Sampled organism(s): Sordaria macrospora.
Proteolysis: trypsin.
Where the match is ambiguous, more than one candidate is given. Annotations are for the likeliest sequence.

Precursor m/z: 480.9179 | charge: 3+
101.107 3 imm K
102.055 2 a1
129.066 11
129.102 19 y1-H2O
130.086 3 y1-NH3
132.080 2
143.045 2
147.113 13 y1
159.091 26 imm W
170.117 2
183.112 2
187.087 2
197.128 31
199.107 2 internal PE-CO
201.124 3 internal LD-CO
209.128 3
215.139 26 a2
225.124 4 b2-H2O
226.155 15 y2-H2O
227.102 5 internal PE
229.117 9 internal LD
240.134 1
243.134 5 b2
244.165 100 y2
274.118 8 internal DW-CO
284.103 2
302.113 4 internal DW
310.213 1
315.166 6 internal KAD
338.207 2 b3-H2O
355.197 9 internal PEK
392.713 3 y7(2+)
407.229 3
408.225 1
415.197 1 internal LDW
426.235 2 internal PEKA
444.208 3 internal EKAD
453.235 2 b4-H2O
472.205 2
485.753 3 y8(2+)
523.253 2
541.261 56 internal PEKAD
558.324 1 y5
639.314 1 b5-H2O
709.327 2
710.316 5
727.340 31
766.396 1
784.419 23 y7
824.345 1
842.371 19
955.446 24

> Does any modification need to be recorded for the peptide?
Nope.

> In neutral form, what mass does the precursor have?
1439.732 Da [(m/z − 1.00728) × 3].

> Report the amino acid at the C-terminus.
That is lysine (K).

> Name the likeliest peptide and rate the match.
EILDWPEKADPK 99%

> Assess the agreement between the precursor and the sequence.
Taking 480.9172 as the calculated m/z, the error equals +1.5 ppm.